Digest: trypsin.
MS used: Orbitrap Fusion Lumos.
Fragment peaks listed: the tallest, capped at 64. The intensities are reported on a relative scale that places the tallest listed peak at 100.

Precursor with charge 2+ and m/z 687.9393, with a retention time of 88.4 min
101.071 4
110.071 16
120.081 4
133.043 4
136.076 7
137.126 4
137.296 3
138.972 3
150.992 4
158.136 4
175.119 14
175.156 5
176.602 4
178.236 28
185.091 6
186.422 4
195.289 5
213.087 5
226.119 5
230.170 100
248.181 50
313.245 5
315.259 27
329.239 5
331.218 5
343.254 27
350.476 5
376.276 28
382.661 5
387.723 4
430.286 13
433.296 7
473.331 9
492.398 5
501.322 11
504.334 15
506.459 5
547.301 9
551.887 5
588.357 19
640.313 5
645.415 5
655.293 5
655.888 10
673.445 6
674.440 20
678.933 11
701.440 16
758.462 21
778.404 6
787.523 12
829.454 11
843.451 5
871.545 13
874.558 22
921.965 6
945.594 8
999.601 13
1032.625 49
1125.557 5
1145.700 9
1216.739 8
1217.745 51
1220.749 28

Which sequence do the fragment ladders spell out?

The precursor at m/z 687.9393, charge 2+, has a neutral mass of 1373.864 Da.

Here is the y series, read from the C-terminus and starting from water plus a proton (19.018):
y1 376.276: +357.258 = K(+229.16)
y2 504.334: +128.058 = Q
y4 674.440: +170.106 = possibly A + V, or G + L/I
y5 787.523: +113.083 = L/I
y6 874.558: +87.035 = S
y7 945.594: +71.036 = A
y8 1032.625: +87.031 = S
What is left from the last y ion to MH+: 342.25 = L/I with the terminal +229.16

The b ladder begins at 1.007 (a proton) and is read from the N-terminus:
b1 343.254: +342.247 = L/I with the terminal +229.16
b2 430.286: +87.032 = S
b3 501.322: +71.036 = A
b4 588.357: +87.035 = S
b5 701.440: +113.083 = L/I
b6 758.462: +57.022 = G
b7 871.545: +113.083 = L/I
b8 999.601: +128.056 = Q
MH+ - H2O - last b ion: 357.26 = K(+229.16)

This spectrum was matched to [TMT6plex]-ISASLGLQK[TMT6plex], which has a computed mass of 1373.865 Da. The ladders do not distinguish L from I.

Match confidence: confident, 99%
Assigned peaks: 101.071 -> imm Q; 230.170 -> cleaved tag; 315.259 -> a1; 343.254 -> b1; 376.276 -> y1; 430.286 -> b2; 473.331 -> a3; 501.322 -> b3; 504.334 -> y2; 588.357 -> b4; 673.445 -> a5; 674.440 -> y4; 678.933 -> prec-H2O^2+; 701.440 -> b5; 758.462 -> b6; 787.523 -> y5; 871.545 -> b7; 874.558 -> y6; 945.594 -> y7; 999.601 -> b8; 1032.625 -> y8